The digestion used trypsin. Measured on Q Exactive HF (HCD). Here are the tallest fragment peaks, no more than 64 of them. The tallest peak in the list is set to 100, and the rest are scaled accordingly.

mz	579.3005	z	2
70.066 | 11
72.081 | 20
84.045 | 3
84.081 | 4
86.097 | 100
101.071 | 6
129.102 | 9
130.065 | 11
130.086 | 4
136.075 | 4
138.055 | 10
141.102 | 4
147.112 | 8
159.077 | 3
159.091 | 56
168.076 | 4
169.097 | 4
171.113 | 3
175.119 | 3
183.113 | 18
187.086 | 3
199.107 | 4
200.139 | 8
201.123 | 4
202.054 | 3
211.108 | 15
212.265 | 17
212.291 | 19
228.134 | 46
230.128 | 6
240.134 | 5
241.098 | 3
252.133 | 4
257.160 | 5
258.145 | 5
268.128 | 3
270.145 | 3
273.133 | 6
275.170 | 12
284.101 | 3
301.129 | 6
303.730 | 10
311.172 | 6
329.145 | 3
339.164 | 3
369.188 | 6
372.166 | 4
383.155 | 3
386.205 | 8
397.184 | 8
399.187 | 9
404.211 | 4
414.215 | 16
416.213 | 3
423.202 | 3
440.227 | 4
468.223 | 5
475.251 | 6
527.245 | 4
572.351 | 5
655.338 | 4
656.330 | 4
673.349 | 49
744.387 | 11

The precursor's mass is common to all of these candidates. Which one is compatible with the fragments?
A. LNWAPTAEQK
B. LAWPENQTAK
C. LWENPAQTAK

A
For the b and y ions, the match counts are 8 for A, 1 for B and 1 for C.

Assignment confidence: 0.99
Interpreted peaks:
86.097: imm(L/I)
159.091: imm(W)
673.349: y6
228.134: b2
414.215: b3
211.108: b2-17
275.170: y2
744.387: y7
70.066: imm(P)
129.102: y1-18
399.187: int(PTAE)
386.205: y3-18
200.139: a2
397.184: b3-17
147.112: y1
273.133: int(NW-28)
301.129: int(NW)
475.251: y4
101.071: imm(Q)
258.145: y2-17
257.160: y2-18
468.223: b4-17
199.107: int(PT)
372.166: int(NWA)
527.245: int(PTAEQ)
84.081: imm(K-17)
655.338: y6-18
252.133: int(APT-18)
130.086: y1-17
404.211: y3
141.102: int(AP-28)
169.097: int(AP)
656.330: y6-17
84.045: imm(E-18)
329.145: int(AEQ)
171.113: int(PT-28)
270.145: int(APT)